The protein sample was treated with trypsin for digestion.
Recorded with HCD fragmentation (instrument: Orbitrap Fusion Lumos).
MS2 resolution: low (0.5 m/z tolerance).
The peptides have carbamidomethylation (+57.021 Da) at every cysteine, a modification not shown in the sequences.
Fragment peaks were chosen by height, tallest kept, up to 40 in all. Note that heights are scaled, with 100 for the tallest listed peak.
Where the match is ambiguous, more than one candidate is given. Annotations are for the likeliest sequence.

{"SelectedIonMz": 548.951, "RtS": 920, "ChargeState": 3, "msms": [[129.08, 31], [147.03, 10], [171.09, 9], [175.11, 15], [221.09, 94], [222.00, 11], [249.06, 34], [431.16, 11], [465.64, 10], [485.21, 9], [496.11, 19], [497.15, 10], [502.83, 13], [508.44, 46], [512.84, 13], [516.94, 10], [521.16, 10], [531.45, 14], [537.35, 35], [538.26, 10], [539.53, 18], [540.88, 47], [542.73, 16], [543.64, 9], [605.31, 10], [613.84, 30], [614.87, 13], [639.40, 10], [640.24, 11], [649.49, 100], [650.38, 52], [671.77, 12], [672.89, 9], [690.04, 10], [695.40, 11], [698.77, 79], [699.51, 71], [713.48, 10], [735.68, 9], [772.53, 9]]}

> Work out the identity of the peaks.
y1 175.11
y4 537.35
y10(2+) 613.84
y11(2+) 649.49
y12(2+) 698.77
y13(2+) 772.53
b2 249.06
b12(2+) 671.77
y12-H2O(2+) 690.04
a2 221.09
y4 13C 538.26

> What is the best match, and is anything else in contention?
TFVAESSEEKPHKR - confident

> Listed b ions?
b2 and b12.

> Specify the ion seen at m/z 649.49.
For m/z 649.49, the assignment is y11(2+): the last 11 residues (AESSEEKPHKR), charge 2+.

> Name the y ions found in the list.
y1, y4, y10, y11, y12 and y13.